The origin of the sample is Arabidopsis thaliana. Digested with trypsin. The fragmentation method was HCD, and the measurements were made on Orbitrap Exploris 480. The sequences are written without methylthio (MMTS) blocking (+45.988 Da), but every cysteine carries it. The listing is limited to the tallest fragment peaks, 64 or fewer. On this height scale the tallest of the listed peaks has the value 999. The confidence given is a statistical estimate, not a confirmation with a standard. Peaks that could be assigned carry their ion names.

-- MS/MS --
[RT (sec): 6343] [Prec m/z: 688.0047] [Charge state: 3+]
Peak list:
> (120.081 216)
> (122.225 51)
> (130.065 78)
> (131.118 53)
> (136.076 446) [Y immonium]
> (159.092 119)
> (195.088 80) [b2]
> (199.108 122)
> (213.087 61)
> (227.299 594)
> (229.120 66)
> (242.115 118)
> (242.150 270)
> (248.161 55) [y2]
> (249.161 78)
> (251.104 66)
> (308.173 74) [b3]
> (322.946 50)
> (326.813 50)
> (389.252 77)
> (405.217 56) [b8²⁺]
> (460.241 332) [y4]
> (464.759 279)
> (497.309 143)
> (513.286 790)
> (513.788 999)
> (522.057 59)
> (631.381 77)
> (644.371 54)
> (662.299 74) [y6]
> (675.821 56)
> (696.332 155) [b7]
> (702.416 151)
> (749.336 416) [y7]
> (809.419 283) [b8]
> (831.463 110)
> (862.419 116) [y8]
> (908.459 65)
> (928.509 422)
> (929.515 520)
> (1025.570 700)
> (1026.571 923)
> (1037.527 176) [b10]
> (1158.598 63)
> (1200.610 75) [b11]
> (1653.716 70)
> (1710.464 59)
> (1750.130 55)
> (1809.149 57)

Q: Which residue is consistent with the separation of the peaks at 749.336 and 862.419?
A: Difference 113.083, in line with leucine or isoleucine (L/I) (residue mass 113.084).

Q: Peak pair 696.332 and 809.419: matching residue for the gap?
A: Here the gap is 113.087, a match for leucine or isoleucine (L/I) with its residue mass of 113.084.

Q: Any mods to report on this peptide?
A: No, none to report.

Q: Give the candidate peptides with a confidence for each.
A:
* GHLSVSDLLDYISSDPDTK, probability 0.99